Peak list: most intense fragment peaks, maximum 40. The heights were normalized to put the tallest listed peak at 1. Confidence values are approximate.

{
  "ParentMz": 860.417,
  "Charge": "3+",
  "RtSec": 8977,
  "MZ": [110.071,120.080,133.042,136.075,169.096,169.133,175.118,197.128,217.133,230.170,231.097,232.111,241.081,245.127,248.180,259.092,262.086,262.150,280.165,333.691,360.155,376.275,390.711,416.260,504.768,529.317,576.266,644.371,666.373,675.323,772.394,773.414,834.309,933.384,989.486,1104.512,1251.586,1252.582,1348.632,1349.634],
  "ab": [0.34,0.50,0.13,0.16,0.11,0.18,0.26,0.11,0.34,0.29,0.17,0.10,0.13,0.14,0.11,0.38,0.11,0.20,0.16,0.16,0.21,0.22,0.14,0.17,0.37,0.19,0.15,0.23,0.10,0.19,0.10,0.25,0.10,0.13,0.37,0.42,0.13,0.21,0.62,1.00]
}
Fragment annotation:
175.118  y1
416.260  y3
644.371  y5
773.414  y6
989.486  y8
1104.512  y9
1251.586  y10
1348.632  y11
259.092  b2
576.266  b5
241.081  b2-H2O
231.097  a2
169.133  internal PV-CO
197.128  internal PV
217.133  internal PF-CO
245.127  internal PF
262.086  internal TC[Carbamidomethyl]
360.155  internal PFD
120.080  F immonium
133.042  C(cam) immonium
1349.634  y11 M+1
Likeliest peptide: EEIFGPVTC[Carbamidomethyl]VVPFDSEEEVIQR
Confidence: almost certain
Modifications: carbamidomethylation on C9 | Molecular formula: C114H175N27O39S | Monoisotopic mass: 2578.2261 Da | From protein: Aldehyde dehydrogenase domain-containing protein (ALDH8A1, A0ABI7X8L8) | Location: 421-442 | Organism: Felis catus | Neutral mass: 2578.229 Da

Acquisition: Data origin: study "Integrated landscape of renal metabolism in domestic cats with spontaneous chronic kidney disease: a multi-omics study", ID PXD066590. Organism: Felis catus. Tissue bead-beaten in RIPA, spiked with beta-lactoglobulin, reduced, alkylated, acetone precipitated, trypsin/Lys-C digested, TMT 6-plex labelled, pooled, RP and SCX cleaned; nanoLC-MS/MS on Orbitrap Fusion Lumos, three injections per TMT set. Experimental condition: material: kidney cortex. The protein sample was treated with trypsin for digestion. Instrument of acquisition: Orbitrap Fusion Lumos.